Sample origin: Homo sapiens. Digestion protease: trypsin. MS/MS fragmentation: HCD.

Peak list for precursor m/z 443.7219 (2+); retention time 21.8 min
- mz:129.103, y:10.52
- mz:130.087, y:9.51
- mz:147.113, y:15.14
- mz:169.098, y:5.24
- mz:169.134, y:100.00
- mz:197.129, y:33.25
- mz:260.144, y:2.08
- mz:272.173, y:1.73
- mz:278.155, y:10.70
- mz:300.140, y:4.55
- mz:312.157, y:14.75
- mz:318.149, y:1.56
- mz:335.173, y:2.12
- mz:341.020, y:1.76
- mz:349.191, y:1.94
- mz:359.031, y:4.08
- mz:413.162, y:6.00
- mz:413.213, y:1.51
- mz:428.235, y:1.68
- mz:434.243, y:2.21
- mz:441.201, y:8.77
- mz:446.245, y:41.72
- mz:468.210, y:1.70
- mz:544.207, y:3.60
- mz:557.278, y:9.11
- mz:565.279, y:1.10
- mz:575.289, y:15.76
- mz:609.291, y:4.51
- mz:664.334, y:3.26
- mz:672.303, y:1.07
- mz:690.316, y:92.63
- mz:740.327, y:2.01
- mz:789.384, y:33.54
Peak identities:
mz,ion
169.134,a2
690.316,y6
446.245,y4
789.384,y7
197.129,b2
575.289,y5
147.113,y1
312.157,b3
278.155,y2
129.103,y1-H2O
130.087,y1-NH3
557.278,y5-H2O
441.201,b4
169.098,int PA
300.140,int PAM
609.291,b6
260.144,y2-H2O
740.327,b7
349.191,y3
428.235,y4-H2O
672.303,y6-H2O
Proposed peptide: PVDEPAMK, very strong, 99%
Modified residues: none; Molecular formula: C38H63N9O13S; Monoisotopic mass: 885.4266 Da; Organism: Homo sapiens; Measured neutral mass: 885.429 Da; Residues the ladder does not order: none